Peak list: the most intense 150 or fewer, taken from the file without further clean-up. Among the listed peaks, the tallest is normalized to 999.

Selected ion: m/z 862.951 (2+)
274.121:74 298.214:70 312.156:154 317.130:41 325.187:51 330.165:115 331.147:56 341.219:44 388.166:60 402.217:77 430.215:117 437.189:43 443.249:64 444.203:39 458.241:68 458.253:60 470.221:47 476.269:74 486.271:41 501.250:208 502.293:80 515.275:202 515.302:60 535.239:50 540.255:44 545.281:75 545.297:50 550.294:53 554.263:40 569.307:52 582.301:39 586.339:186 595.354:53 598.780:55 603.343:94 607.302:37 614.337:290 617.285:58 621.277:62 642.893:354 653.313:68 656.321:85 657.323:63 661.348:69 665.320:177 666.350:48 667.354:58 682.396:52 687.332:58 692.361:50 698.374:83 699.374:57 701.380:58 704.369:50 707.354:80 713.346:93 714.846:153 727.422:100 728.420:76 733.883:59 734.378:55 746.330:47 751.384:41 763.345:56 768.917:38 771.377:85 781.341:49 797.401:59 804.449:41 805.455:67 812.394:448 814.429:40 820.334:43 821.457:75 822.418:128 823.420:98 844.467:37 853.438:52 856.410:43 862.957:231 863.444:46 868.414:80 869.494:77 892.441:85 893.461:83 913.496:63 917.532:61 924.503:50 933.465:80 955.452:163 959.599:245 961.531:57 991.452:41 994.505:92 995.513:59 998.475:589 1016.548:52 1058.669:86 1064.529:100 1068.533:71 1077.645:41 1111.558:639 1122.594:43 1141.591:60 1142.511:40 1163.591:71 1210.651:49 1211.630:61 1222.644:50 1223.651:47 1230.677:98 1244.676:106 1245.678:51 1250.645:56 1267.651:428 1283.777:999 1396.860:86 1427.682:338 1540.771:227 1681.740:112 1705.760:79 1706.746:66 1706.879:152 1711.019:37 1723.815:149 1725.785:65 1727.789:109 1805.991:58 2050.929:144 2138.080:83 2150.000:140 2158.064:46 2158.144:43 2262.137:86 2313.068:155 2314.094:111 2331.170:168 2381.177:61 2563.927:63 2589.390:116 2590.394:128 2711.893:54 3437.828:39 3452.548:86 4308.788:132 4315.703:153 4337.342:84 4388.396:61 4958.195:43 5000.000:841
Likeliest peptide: AIIC[Carbamidomethyl]GVLWFDEVFR
Estimated probability: 99%
Modified residues: carbamidomethylation on C4
Elemental formula: C82H121N19O20S
Calculated monoisotopic mass: 1723.8756 Da
Matched intensity: 26%
Backbone bonds with an ion: 9 of 13
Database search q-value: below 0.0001
Neutral mass: 1723.887 Da
Assigned peaks:
b3+: 298.21
int(C[Carbamidomethyl]GV): 317.13
int(IC[Carbamidomethyl]GV): 430.22
b4+: 458.24
b5+: 515.28
y4+: 550.29
a6+: 586.34
b6+: 614.34
y5+: 665.32
b7+: 727.42
b7+ isotope: 728.42
y6+: 812.39
b8+: 913.50
y7+: 998.48
y8+: 1111.56
y9+: 1210.65
y10-NH3+: 1250.65
y10+: 1267.65
y11+: 1427.68
y12+: 1540.77
Probably mixed in: ESIIPQVPLFQILTK (2+, m/z 863.51): b3+ 330.17, b4+ 443.25, y8+ 959.60, y9+ 1058.67, y11+ 1283.78, y12+ 1396.86

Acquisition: Sample source (organism): Adineta vaga. Sample conditions: material: whole animal soluble protein extract. enzyme=trypsin. The spectra were recorded on timsTOF Pro.